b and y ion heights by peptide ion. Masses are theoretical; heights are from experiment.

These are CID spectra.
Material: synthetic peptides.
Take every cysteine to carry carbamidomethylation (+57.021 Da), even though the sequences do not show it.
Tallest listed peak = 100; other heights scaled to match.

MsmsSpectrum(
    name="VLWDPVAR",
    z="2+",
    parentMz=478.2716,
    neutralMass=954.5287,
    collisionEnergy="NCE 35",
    ions={175.119: (2, "y1"), 213.160: (26, "b2"), 246.156: (1, "y2"), 372.195: (16, "y6(2+)"), 399.239: (7, "b3"), 428.737: (7, "y7(2+)"), 442.277: (17, "y4"), 514.266: (8, "b4"), 557.304: (16, "y5"), 611.319: (2, "b5"), 743.383: (100, "y6"), 781.424: (1, "b7"), 856.468: (2, "y7")}
)

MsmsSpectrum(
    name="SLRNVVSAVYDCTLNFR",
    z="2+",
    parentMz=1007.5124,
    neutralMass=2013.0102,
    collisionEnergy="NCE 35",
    ions={357.224: (4, "b3"), 436.230: (2, "y3"), 471.267: (4, "b4"), 549.314: (3, "y4"), 570.336: (3, "b5"), 650.362: (13, "y5"), 669.404: (5, "b6"), 673.314: (2, "y11(2+)"), 733.359: (1, "b13(2+)"), 756.436: (2, "b7"), 789.901: (2, "b14(2+)"), 810.393: (100, "y6"), 827.473: (6, "b8"), 829.404: (2, "y14(2+)"), 846.922: (2, "b15(2+)"), 907.454: (10, "y15(2+)"), 920.457: (3, "b16(2+)"), 925.420: (7, "y7"), 926.542: (14, "b9"), 963.996: (8, "y16(2+)"), 1088.483: (12, "y8"), 1089.605: (14, "b10"), 1187.551: (8, "y9"), 1204.632: (93, "b11"), 1258.589: (8, "y10"), 1345.620: (20, "y11"), 1364.663: (2, "b12"), 1444.689: (9, "y12"), 1465.710: (4, "b13"), 1543.757: (5, "y13"), 1578.794: (2, "b14"), 1657.800: (7, "y14"), 1692.837: (3, "b15"), 1839.906: (5, "b16")}
)

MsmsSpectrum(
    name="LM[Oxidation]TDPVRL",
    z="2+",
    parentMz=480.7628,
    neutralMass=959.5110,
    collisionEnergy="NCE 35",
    ions={242.666: (1, "y4(2+)"), 261.127: (44, "b2"), 288.203: (7, "y2"), 362.174: (9, "b3"), 387.271: (1, "y3"), 415.215: (43, "b7(2+)"), 424.221: (16, "y7(2+)"), 484.324: (14, "y4"), 599.351: (17, "y5"), 673.323: (4, "b6"), 700.399: (100, "y6"), 829.424: (3, "b7"), 847.434: (3, "y7")}
)

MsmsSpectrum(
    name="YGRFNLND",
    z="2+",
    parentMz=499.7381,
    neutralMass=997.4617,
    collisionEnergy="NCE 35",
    ions={248.088: (58, "y2"), 319.656: (10, "b5(2+)"), 361.172: (10, "y3"), 376.198: (74, "b6(2+)"), 377.193: (3, "b3"), 418.206: (13, "y7(2+)"), 433.219: (94, "b7(2+)"), 475.215: (13, "y4"), 524.262: (26, "b4"), 622.283: (6, "y5"), 638.305: (45, "b5"), 751.389: (100, "b6"), 835.406: (3, "y7"), 865.432: (29, "b7")}
)

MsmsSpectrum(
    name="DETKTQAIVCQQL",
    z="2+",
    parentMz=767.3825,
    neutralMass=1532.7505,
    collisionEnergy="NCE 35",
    ions={260.160: (4, "y2"), 346.124: (2, "b3"), 388.219: (10, "y3"), 474.219: (2, "b4"), 548.250: (57, "y4"), 575.267: (4, "b5"), 637.806: (3, "b11(2+)"), 645.348: (21, "y11(2+)"), 647.318: (78, "y5"), 701.835: (22, "b12(2+)"), 703.326: (16, "b6"), 709.869: (4, "y12(2+)"), 760.402: (1, "y6"), 774.363: (4, "b7"), 831.439: (15, "y7"), 887.447: (100, "b8"), 959.498: (4, "y8"), 986.515: (87, "b9"), 1060.546: (9, "y9"), 1146.546: (10, "b10"), 1188.641: (2, "y10"), 1274.604: (8, "b11")}
)

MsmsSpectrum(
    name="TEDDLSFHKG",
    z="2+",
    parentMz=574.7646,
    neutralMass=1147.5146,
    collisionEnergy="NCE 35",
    ions={204.134: (14, "y2"), 231.098: (31, "b2"), 288.150: (1, "y5(2+)"), 341.193: (25, "y3"), 344.692: (6, "y6(2+)"), 346.124: (17, "b3"), 402.206: (7, "y7(2+)"), 459.719: (56, "y8(2+)"), 461.151: (25, "b4"), 473.201: (4, "b8(2+)"), 488.262: (26, "y4"), 524.241: (14, "y9(2+)"), 537.249: (53, "b9(2+)"), 661.268: (5, "b6"), 688.378: (36, "y6"), 803.405: (34, "y7"), 808.336: (3, "b7"), 918.432: (100, "y8"), 945.395: (27, "b8"), 1047.474: (2, "y9")}
)

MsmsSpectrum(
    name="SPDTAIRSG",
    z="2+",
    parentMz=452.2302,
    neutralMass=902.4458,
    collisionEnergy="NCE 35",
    ions={163.071: (5, "y2"), 185.092: (29, "b2"), 216.632: (11, "y4(2+)"), 300.119: (34, "b3"), 319.172: (50, "y3"), 371.198: (50, "b7(2+)"), 401.167: (32, "b4"), 408.714: (87, "y8(2+)"), 414.714: (29, "b8(2+)"), 432.257: (100, "y4"), 472.204: (34, "b5"), 503.294: (89, "y5"), 585.288: (21, "b6"), 604.341: (53, "y6"), 719.368: (74, "y7"), 741.389: (16, "b7"), 816.421: (5, "y8")}
)

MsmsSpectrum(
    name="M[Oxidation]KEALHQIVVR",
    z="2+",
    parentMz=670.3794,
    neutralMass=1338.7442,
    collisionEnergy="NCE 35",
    ions={274.187: (8, "y2"), 276.138: (17, "b2"), 373.256: (17, "y3"), 405.180: (17, "b3"), 476.217: (12, "b4"), 486.340: (21, "y4"), 532.814: (12, "y9(2+)"), 589.301: (33, "b5"), 596.862: (8, "y10(2+)"), 614.398: (42, "y5"), 726.360: (17, "b6"), 751.457: (100, "y6"), 854.419: (12, "b7"), 864.541: (33, "y7"), 935.578: (58, "y8"), 967.503: (12, "b8"), 1064.621: (50, "y9"), 1066.571: (12, "b9"), 1165.640: (12, "b10")}
)

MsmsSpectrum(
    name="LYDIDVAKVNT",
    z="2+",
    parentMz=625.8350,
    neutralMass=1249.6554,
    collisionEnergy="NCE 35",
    ions={234.108: (12, "y2"), 277.155: (28, "b2"), 316.192: (2, "y6(2+)"), 333.177: (5, "y3"), 392.182: (67, "b3"), 461.272: (42, "y4"), 505.266: (28, "b4"), 509.284: (5, "b9(2+)"), 532.309: (70, "y5"), 566.306: (70, "b10(2+)"), 569.293: (5, "y10(2+)"), 631.377: (9, "y6"), 719.361: (44, "b6"), 746.404: (100, "y7"), 790.398: (33, "b7"), 859.488: (26, "y8"), 918.493: (21, "b8"), 974.515: (65, "y9"), 1017.562: (51, "b9"), 1131.604: (7, "b10")}
)

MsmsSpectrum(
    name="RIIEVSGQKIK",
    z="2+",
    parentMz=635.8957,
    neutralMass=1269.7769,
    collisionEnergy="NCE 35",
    ions={260.197: (5, "y2"), 383.277: (4, "b3"), 388.292: (2, "y3"), 506.301: (3, "b9(2+)"), 512.319: (12, "b4"), 562.843: (100, "b10(2+)"), 573.372: (3, "y5"), 611.388: (18, "b5"), 660.404: (4, "y6"), 698.420: (10, "b6"), 755.441: (8, "b7"), 759.472: (6, "y7"), 883.500: (48, "b8"), 888.515: (2, "y8"), 1001.599: (2, "y9"), 1011.595: (38, "b9"), 1114.683: (3, "y10"), 1124.679: (7, "b10")}
)

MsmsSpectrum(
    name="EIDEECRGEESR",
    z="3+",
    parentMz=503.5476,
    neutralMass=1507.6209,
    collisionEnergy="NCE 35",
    ions={243.134: (2, "b2"), 262.151: (9, "y2"), 289.132: (1, "y5(2+)"), 358.161: (2, "b3"), 367.183: (34, "y6(2+)"), 391.194: (22, "y3"), 447.198: (78, "y7(2+)"), 495.203: (8, "b8(2+)"), 511.720: (100, "y8(2+)"), 520.236: (4, "y4"), 559.725: (2, "b9(2+)"), 576.241: (38, "y9(2+)"), 577.258: (21, "y5"), 616.246: (3, "b5"), 624.246: (7, "b10(2+)"), 633.754: (78, "y10(2+)")}
)

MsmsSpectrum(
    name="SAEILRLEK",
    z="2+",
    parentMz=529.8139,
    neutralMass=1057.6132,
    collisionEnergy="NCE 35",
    ions={159.076: (13, "b2"), 273.174: (1, "y4(2+)"), 276.155: (5, "y2"), 288.119: (39, "b3"), 329.716: (3, "y5(2+)"), 335.698: (3, "b6(2+)"), 386.258: (25, "y6(2+)"), 389.239: (13, "y3"), 392.240: (2, "b7(2+)"), 401.203: (18, "b4"), 450.779: (63, "y7(2+)"), 456.761: (9, "b8(2+)"), 486.298: (39, "y8(2+)"), 514.287: (16, "b5"), 545.341: (36, "y4"), 658.425: (100, "y5"), 670.388: (31, "b6"), 771.509: (62, "y6"), 783.472: (23, "b7"), 900.551: (42, "y7"), 912.515: (74, "b8"), 971.588: (1, "y8")}
)

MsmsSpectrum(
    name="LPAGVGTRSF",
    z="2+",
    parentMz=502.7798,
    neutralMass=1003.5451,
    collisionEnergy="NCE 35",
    ions={211.144: (8, "b2"), 253.118: (2, "y2"), 282.181: (4, "b3"), 333.682: (1, "y6(2+)"), 339.203: (4, "b4"), 376.724: (3, "b8(2+)"), 397.711: (3, "y8(2+)"), 409.219: (3, "y3"), 420.240: (5, "b9(2+)"), 438.271: (21, "b5"), 446.238: (100, "y9(2+)"), 510.267: (3, "y4"), 567.289: (44, "y5"), 596.340: (2, "b7"), 666.357: (8, "y6"), 723.378: (20, "y7"), 752.441: (2, "b8"), 794.416: (24, "y8"), 891.468: (6, "y9")}
)

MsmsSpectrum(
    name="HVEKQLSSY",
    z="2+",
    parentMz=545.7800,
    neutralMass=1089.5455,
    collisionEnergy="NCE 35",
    ions={182.081: (11, "y1"), 237.135: (53, "b2"), 269.113: (19, "y2"), 311.669: (2, "b5(2+)"), 356.145: (9, "y3"), 363.195: (1, "y6(2+)"), 366.177: (9, "b3"), 368.211: (8, "b6(2+)"), 411.727: (11, "b7(2+)"), 427.716: (1, "y7(2+)"), 455.243: (18, "b8(2+)"), 469.229: (2, "y4"), 477.251: (2, "y8(2+)"), 494.272: (7, "b4"), 597.288: (4, "y5"), 622.331: (8, "b5"), 725.383: (13, "y6"), 735.415: (35, "b6"), 822.447: (18, "b7"), 854.425: (100, "y7"), 909.479: (3, "b8"), 953.494: (30, "y8")}
)